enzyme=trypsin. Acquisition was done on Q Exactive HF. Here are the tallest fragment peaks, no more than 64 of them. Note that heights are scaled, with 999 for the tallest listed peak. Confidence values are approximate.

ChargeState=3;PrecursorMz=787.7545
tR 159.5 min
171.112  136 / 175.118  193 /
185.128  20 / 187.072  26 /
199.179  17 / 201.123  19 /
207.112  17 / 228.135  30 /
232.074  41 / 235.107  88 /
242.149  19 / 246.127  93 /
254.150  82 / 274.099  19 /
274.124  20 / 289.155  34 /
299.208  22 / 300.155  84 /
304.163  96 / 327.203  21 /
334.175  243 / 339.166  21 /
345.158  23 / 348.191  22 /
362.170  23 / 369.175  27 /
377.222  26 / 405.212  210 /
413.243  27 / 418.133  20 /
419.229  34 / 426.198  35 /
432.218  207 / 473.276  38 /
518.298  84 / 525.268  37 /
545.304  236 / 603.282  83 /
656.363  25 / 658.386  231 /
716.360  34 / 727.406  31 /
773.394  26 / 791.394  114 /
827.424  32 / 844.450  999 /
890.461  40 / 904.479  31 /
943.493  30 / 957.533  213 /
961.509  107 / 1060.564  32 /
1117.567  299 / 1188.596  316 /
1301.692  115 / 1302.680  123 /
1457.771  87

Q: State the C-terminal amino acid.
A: Arginine [R].

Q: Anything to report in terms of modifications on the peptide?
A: Affirmative: carbamidomethylation on C14.

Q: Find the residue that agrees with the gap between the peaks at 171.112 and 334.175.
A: The interval measures 163.063 and matches tyrosine (Y), residue mass 163.063.

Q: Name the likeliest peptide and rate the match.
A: AVYALSEGLGVIAC(+57.02)IGELLQER
How sure: 99%

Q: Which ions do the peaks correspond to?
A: 171.112 b2, 175.118 y1, 185.128 AL internal, 187.072 EG internal, 201.123 LS internal, 207.112 YA-28 internal, 228.135 GLG internal, 232.074 AC(+57.02) internal, 235.107 YA internal, 242.149 LQ internal, 300.155 EGL internal, 304.163 y2, 327.203 GLGV internal, 334.175 b3, 345.158 IAC(+57.02) internal, 348.191 YAL internal, 405.212 b4, 432.218 y3, 518.298 b5, 545.304 y4, 658.386 y5, 716.360 b7-18, 791.394 b8, 827.424 y7-17, 844.450 y7, 904.479 b9, 943.493 b10-18, 957.533 y8, 961.509 b10, 1060.564 b11, 1117.567 y9, 1188.596 y10, 1301.692 y11, 1457.771 y13